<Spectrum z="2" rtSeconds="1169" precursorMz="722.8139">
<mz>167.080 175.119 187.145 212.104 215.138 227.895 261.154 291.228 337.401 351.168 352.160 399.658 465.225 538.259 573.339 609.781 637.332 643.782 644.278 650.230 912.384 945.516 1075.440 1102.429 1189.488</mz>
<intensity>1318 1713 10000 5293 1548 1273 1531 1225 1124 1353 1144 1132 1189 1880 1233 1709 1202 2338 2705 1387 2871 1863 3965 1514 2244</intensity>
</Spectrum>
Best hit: SAPNYC(cam)DVYNNK (99%)
PTMs: carbamidomethylation on C6
Monoisotopic mass: 1443.6089 Da
Error: +3.0 ppm
Intensity explained: 27%
Cleavages seen: 6 of 11
Peptide ends: one end was not made by the enzyme
Residues whose order the peaks leave open: S1-P3, C6-D7, Y9-N10, N11-K12
Explained peaks:
261.154 → y2
352.160 → b4-18
538.259 → y4
637.332 → y5
912.384 → y7
1075.440 → y8
1189.488 → y9

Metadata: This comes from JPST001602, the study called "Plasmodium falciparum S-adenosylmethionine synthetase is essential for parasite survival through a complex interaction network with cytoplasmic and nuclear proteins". Recorded for this sample: organism: Plasmodium falciparum; strain: NF54; extract: streptavidin pull-down of biotinylated proteins; method: nanoLC-MS/MS Orbitrap Exploris 480 DDA positive mode. enzyme=trypsin. Fragmented using HCD.